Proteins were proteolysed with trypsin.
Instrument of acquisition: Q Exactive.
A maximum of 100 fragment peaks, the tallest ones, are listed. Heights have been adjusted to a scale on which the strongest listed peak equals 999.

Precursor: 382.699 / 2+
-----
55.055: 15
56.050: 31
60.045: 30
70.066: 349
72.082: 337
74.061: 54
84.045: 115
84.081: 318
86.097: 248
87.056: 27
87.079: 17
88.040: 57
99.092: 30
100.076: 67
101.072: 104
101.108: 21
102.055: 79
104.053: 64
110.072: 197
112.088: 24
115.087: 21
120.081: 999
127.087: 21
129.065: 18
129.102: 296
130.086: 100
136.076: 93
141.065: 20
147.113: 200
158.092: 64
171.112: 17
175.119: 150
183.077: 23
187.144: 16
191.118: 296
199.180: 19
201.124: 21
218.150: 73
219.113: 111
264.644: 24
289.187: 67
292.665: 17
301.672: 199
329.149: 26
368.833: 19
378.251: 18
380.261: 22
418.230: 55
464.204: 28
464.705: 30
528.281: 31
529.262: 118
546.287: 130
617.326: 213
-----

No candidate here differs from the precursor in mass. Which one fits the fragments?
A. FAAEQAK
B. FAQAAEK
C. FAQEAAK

C
Matching the b and y ions to the spectrum gives 5 for A, 5 for B and 7 for C.

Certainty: 0.99
Assigned peaks: 120.081: Imm-F; 84.081: Imm-K-NH3; 129.102: y1-H2O; 191.118: a2; 617.326: y6; 147.113: y1; 546.287: y5; 529.262: y5-NH3; 84.045: Imm-E-H2O; 219.113: b2; 101.072: Imm-Q; 130.086: y1-NH3; 102.055: Imm-E; 218.150: y2; 289.187: y3; 418.230: y4; 528.281: y5-H2O; 264.644: y5-H2O²⁺; 201.124: y2-NH3; 101.108: Imm-K